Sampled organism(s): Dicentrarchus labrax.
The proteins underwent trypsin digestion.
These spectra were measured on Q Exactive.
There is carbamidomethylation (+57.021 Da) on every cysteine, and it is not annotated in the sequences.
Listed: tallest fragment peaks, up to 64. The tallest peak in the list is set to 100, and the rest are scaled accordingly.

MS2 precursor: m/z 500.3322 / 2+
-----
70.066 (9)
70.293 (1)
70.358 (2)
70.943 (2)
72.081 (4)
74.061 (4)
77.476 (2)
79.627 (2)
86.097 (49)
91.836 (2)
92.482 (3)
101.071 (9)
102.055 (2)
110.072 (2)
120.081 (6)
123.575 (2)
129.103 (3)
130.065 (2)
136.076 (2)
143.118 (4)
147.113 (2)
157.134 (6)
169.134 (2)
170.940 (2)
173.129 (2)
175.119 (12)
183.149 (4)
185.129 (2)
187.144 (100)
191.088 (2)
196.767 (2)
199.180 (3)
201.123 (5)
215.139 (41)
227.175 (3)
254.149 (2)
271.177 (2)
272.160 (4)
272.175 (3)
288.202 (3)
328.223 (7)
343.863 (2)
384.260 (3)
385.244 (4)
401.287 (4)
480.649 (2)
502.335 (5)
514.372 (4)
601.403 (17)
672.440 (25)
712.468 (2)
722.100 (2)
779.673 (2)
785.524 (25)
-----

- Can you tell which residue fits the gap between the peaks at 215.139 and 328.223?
  The spacing of 113.084 matches leucine or isoleucine (L/I), whose residue mass is 113.084.

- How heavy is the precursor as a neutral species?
  From (m/z − 1.00728) × 2 we get 998.650 Da.

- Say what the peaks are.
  {"175.12": "y1", "288.20": "y2", "401.29": "y3", "514.37": "y4", "601.40": "y5", "672.44": "y6", "785.52": "y7", "215.14": "b2", "328.22": "b3", "271.18": "y2-NH3", "384.26": "y3-NH3", "74.06": "a1", "187.14": "a2", "157.13": "int LA-CO", "173.13": "int SL-CO", "185.13": "int LA", "199.18": "int LL-CO", "201.12": "int SL", "227.18": "int LL", "254.15": "int LAS-H2O", "272.16": "int LAS", "385.24": "int LLAS", "86.10": "immonium L/I"}

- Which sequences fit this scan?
  TLLASLLLR - very high

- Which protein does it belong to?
  Ras GTPase-activating protein 1 (LOC127376648, A0A8C4P136), residues 752 to 760.

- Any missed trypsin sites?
  No missed sites.